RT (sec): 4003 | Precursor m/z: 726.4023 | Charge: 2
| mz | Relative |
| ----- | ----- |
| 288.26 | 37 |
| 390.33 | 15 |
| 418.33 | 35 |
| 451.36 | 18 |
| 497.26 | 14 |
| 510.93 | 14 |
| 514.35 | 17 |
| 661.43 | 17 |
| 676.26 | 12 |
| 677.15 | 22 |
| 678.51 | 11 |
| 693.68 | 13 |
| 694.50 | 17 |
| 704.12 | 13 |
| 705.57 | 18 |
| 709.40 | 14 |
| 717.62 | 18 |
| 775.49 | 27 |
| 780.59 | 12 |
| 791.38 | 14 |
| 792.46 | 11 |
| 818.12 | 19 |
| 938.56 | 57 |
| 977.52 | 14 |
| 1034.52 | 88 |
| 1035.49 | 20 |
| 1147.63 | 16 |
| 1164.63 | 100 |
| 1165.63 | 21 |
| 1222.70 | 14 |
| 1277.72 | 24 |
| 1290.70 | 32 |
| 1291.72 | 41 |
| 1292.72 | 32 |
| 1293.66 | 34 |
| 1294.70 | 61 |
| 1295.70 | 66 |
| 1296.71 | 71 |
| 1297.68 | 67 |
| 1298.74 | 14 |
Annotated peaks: 288.26 y2, 390.33 a1, 418.33 b1, 497.26 y4-NH3, 514.35 y4, 661.43 b3, 717.62 precursor-H2O++, 775.49 b4, 791.38 y6, 938.56 b5, 977.52 y7, 1034.52 y8, 1147.63 b7-NH3, 1164.63 b7, 1165.63 b7 iso1, 1277.72 b8
Plausible peptides:
* (tmtpro)-LGWNYPEIR [0.99]
Modified residues: a TMTpro tag on the N-terminus | Error: +0.5 ppm | Intensity explained: 44% | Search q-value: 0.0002 | Organism: Homo sapiens | Stretches of unproven order: P6-E7

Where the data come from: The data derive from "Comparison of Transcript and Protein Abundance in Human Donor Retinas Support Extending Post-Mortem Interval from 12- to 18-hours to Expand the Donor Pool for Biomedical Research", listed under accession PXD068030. Species: Homo sapiens. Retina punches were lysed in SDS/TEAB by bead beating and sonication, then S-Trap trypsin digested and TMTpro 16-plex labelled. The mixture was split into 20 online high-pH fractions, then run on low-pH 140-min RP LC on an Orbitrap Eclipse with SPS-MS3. Conditions of this sample: material: retina (macular punch inferior to fovea); mixed in multiplex: post-mortem interval 12 h and 18 h, 7 donors; fraction: high pH fraction 29% acetonitrile. Digestion: trypsin. Acquisition details: instrument Orbitrap Eclipse, fragmentation CID. Fragment tolerance: 0.5 m/z.